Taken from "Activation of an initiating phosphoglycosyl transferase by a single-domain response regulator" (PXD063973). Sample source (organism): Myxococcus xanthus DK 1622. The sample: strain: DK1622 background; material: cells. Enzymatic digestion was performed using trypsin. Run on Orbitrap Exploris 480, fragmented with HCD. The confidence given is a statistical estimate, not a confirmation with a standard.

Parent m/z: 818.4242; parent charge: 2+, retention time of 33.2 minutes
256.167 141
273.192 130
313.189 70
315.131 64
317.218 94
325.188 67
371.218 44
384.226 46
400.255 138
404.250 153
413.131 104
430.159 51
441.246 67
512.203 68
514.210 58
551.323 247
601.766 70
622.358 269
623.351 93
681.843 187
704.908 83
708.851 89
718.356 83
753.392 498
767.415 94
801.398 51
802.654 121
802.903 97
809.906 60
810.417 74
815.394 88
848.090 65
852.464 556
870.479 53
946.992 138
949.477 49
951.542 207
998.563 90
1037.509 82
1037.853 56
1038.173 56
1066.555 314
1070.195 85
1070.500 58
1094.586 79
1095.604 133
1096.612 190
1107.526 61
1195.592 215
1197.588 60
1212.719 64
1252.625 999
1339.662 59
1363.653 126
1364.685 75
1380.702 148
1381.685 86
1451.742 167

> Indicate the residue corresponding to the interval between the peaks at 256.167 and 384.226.
Difference 128.059, in line with glutamine (Q) (residue mass 128.059).

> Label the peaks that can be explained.
256.167 b3, 313.189 LAQ internal, 315.131 QGE internal, 317.218 y3, 384.226 b4, 404.250 y4, 430.159 QGED internal, 441.246 b5, 551.323 y5, 622.358 y6, 681.843 y13-H2O 2+, 753.392 y7, 809.906 parent-NH3 2+, 852.464 y8, 951.542 y9, 1066.555 y10, 1195.592 y11, 1252.625 y12, 1363.653 y13-NH3, 1380.702 y13, 1451.742 y14

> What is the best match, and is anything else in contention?
#1 ALAQGEDVVMAFSGLK | 99%

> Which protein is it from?
Gluconokinase (idnK, Q1DEN9), residues 68 to 83.

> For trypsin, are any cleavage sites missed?
No, none.

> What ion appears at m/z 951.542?
The ion at m/z 951.542 is y9, corresponding to the last 9 residues (VVMAFSGLK), charge 1+.